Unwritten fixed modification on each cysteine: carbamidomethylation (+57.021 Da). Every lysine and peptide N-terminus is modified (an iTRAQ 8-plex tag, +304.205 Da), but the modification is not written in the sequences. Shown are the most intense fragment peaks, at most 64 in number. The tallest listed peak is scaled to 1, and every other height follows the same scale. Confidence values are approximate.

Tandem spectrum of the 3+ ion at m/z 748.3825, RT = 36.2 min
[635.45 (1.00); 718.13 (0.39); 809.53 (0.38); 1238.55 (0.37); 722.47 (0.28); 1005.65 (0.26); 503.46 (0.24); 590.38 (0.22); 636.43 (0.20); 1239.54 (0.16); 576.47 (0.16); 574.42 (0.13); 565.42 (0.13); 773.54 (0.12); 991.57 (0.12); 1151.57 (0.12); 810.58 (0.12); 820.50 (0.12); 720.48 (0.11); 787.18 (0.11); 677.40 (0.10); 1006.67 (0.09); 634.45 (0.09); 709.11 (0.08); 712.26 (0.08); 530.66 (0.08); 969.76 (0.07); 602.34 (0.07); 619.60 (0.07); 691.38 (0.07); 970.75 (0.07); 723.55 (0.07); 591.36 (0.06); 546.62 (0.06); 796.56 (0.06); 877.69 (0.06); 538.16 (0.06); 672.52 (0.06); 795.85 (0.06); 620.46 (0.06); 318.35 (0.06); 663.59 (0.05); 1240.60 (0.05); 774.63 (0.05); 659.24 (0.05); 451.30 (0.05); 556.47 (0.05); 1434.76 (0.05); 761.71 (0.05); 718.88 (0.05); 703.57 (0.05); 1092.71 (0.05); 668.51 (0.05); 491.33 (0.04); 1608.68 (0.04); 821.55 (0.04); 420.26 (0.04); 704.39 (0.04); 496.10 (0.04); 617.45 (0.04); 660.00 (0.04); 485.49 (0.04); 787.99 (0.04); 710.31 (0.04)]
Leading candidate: DAVTEGNCSPVSSPSK
P(correct): 99%
PTMs: only the fixed ones
Chemical formula: C79[13C]14H155N25[15N]2O34S
Monoisotopic mass: 2242.1361 Da
Error: -4.6 ppm
Matched intensity: 67%
Bonds covered: 13 of 15
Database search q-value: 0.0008
From protein: A-kinase anchor protein SPHKAP (Sphkap, P0C6C0)
Position in protein: 1357-1372
Measured neutral mass: 2242.126 Da
Residues the ladder does not order: G6-N7, P14-S15
Peak identities:
318.35 y3 2+
420.26 b1
451.30 y1
491.33 b2
503.46 y7 2+
576.47 b8 2+
590.38 b3
591.36 b3 isotope
617.45 y3-H2O
635.45 y3
636.43 y3 isotope
668.51 b10 2+
691.38 b4
718.13 b11 2+
722.47 y4
723.55 y4 isotope
809.53 y5
810.58 y5 isotope
820.50 b5
821.55 b5 isotope
991.57 b7
1005.65 y7
1006.67 y7 isotope
1092.71 y8
1151.57 b8
1238.55 b9
1239.54 b9 isotope
1434.76 b11
1608.68 b13

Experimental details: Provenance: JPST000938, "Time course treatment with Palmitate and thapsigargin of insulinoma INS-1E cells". The sample comes from Rattus rattus. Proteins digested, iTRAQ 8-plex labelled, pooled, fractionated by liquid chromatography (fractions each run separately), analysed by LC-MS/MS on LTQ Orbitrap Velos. Digestion enzyme: trypsin. Setup: LTQ Orbitrap Velos, CID. Fragment m/z values are accurate only to about 0.5.